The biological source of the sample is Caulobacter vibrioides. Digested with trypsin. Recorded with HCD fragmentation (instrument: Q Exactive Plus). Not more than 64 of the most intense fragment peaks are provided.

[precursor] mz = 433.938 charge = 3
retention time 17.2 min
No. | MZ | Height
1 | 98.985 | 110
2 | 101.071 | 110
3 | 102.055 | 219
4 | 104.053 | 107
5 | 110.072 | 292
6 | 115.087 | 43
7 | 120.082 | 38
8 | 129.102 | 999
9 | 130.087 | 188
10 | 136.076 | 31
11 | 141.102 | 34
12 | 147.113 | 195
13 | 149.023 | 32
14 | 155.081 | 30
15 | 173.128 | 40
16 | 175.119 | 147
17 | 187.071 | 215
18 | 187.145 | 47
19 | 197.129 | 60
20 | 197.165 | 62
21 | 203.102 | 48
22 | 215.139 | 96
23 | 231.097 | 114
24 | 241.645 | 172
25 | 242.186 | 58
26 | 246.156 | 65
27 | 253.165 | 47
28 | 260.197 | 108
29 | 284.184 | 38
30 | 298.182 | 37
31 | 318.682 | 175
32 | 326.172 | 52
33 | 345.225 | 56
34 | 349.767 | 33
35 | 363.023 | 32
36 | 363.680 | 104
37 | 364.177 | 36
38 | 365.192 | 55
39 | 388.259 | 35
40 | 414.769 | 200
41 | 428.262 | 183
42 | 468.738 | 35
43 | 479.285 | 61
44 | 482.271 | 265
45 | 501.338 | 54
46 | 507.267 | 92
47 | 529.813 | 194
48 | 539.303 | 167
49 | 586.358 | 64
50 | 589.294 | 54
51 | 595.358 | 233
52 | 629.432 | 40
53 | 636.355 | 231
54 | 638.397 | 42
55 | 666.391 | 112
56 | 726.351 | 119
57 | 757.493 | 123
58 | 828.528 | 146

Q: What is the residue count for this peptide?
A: Residue count: 12.

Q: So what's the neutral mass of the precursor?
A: 1298.792 Da, obtained as 3 × (m/z − 1.00728).

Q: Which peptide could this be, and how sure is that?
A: KLTEAGAKIQIK [99%]

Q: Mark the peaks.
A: immonium Q (101.071) | immonium E (102.055) | y1-18 (129.102) | y1-17 (130.087) | y1 (147.113) | b2 (242.186) | y2 (260.197) | y3 (388.259) | y8^2 (414.769) | parent-17^3 (428.262) | y9^2 (479.285) | y4 (501.338) | y10^2 (529.813) | y11^2 (586.358) | y5 (629.432) | y7 (757.493) | y8 (828.528)
Probably mixed in: LRPDLAPGHVAR (3+), giving y1 (175.119) | y2 (246.156) | y3 (345.225) | b4 (482.271) | y5 (539.303) | b5 (595.358) | y6 (636.355) | b6 (666.391)